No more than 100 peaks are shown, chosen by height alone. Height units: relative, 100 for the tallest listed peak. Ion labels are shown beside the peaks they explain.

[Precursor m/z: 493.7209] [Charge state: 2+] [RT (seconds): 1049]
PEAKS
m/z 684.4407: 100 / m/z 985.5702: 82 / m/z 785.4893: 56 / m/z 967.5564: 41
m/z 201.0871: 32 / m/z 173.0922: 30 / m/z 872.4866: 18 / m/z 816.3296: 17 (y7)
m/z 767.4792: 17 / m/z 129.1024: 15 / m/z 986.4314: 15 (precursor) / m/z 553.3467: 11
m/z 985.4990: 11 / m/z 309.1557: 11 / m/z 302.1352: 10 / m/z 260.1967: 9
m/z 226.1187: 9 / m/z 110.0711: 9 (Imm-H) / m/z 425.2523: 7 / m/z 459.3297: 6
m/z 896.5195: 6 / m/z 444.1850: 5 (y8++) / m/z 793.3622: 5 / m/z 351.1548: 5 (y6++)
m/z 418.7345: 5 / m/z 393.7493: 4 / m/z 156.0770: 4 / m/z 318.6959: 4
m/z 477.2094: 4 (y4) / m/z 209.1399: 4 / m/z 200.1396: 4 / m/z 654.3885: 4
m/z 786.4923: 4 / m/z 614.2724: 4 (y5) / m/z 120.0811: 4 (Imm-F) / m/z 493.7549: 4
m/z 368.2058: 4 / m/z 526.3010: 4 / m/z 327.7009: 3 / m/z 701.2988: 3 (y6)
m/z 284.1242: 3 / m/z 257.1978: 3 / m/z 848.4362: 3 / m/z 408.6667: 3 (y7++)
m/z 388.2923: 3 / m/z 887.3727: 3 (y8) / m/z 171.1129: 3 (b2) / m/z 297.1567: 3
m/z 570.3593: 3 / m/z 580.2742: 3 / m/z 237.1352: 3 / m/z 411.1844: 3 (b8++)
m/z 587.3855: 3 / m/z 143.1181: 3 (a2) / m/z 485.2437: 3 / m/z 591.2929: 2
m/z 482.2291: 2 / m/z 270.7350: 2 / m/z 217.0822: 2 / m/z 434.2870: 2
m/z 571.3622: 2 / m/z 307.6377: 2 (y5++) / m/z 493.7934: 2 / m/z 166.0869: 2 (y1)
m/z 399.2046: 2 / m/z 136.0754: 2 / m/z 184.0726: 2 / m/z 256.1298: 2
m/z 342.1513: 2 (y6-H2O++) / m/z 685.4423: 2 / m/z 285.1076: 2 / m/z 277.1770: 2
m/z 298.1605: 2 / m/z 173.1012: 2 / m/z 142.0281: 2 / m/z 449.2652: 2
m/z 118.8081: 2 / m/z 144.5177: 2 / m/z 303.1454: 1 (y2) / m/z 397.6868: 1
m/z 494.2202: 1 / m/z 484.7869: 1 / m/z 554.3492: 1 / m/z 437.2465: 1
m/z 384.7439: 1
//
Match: VADSHSSHF
Confidence in the match: very likely
Not ruled out: n/a
Modified residues: none
Calculated mass: 985.4254 Da
Mass error: +1.9 ppm
Share of listed intensity explained: 13%
Cleavages seen: 7 of 8
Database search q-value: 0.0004
Observed mass: 985.427 Da
Residues the ladder does not order: none

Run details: The sample was obtained from Homo sapiens. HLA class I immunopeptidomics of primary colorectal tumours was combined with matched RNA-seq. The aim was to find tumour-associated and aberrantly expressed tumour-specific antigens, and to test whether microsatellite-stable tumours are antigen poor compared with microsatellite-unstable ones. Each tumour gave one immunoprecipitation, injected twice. Protease digestion: not performed. The peptides were measured on Orbitrap Ascend.